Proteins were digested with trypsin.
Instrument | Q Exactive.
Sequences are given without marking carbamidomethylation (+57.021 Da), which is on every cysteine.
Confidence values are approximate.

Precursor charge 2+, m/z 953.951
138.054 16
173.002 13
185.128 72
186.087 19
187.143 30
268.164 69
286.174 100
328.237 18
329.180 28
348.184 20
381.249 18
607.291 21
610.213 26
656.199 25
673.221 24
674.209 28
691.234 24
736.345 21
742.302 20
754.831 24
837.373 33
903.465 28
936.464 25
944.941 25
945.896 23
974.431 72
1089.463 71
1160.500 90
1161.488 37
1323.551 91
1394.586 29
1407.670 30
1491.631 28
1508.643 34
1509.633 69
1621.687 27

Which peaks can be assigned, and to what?
185.128 = b2+, 186.087 = NA internal, 268.164 = b3-H2O+, 286.174 = b3+, 329.180 = TLN internal, 348.184 = y3+, 381.249 = b4-H2O+, 607.291 = y5+, 754.831 = y13++, 837.373 = y7+, 944.941 = parent-H2O++, 974.431 = y8+, 1089.463 = y9+, 1160.500 = y10+, 1323.551 = y11+, 1394.586 = y12+, 1491.631 = y13-NH3+, 1508.643 = y13+

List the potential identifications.
LATLNAYADHTEMQNSK
How sure: almost certain, 99%
Alternatives: none in contention